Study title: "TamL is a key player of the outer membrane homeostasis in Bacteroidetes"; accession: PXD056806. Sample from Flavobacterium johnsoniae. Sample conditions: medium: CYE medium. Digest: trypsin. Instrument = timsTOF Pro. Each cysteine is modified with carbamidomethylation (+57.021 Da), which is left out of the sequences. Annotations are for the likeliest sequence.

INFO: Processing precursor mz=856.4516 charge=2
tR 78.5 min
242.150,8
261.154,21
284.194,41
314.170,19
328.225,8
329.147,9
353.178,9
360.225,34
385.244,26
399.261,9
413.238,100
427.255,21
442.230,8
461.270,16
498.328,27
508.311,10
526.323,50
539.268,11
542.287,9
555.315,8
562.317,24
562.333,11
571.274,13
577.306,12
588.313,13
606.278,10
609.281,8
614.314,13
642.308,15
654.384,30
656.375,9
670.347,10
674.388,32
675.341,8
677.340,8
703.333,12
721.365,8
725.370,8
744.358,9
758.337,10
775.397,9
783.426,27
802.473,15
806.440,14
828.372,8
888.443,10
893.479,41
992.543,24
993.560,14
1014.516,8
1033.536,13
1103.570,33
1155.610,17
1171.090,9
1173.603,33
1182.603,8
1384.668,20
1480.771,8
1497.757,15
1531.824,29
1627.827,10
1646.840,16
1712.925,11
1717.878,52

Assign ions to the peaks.
562.317 -> y5 | 806.440 -> y7 | 893.479 -> y8 | 992.543 -> y9 | 1155.610 -> y10 | 1384.668 -> y12 | 1497.757 -> y13 | 328.225 -> b3 | 703.333 -> b6-NH3 | 888.443 -> b8-H2O

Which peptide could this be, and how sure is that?
TLIDNYVSMLSLNTK
How sure: 99%

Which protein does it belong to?
Alpha/beta hydrolase fold (SAMN05444388_103219, A0A1M5KUM5), residues 182 to 196.

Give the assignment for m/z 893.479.
The peak at m/z 893.479 belongs to y8, i.e. the last 8 residues (SMLSLNTK), charge 1+.

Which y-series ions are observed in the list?
y5, y7, y8, y9, y10, y12 and y13.